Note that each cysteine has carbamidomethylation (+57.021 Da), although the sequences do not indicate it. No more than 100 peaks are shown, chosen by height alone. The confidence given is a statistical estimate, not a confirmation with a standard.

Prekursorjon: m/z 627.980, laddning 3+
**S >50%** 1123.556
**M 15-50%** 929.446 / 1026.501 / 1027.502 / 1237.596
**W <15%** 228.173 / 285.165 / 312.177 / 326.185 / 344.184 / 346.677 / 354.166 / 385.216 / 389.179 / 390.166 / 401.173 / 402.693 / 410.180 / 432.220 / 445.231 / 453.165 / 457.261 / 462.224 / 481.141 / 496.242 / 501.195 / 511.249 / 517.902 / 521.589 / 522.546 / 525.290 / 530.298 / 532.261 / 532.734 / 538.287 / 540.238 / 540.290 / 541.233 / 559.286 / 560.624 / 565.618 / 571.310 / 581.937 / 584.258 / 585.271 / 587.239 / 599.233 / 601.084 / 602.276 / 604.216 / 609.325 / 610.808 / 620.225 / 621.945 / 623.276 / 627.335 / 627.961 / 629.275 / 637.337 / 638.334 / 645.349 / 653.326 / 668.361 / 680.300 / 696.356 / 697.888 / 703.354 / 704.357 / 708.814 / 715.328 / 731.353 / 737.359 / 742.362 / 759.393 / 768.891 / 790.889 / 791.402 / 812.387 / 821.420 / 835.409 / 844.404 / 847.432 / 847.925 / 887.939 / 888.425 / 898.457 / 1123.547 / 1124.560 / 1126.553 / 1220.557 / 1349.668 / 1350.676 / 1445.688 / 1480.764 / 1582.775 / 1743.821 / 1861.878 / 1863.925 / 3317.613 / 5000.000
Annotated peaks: 312.18 (y2 +HR), 540.29 (y4 +ID), 703.35 (y5 +Y), 929.45 (y7 +PE), 1026.50 (y8 +P), 1123.56 (y9 +P), 1237.60 (y10 +N), 790.89 (y13++ +TEL), 847.43 (y14++ +L), 532.26 (b5), 645.35 (b6 +L), 759.39 (b7 +N), 410.18 (y3-NH3), 731.35 (y12-H2O++), 742.36 (b7-NH3), 344.18 (LTE internal), 390.17 (PEY internal), 445.23 (TLTE internal), 715.33 (PPEYID internal), 704.36 (y5 M+1), 1027.50 (y8 M+1), 1124.56 (y9 M+1)
Best match: STLTELNPPPEYIDHR - 99%
Modified residues: none
Theoretical neutral mass: 1880.9268 Da
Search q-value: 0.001
Order not fixed by the main ion series: S1-T2, T4-E5, P10-E11, I13-D14, H15-R16

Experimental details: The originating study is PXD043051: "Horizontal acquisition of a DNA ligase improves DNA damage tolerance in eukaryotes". In terms of species, the sample is from Adineta vaga. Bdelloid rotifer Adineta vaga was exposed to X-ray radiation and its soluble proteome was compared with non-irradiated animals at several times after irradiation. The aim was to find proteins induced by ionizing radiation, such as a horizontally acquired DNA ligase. Digestion of the proteins employed trypsin. These spectra were measured on timsTOF Pro.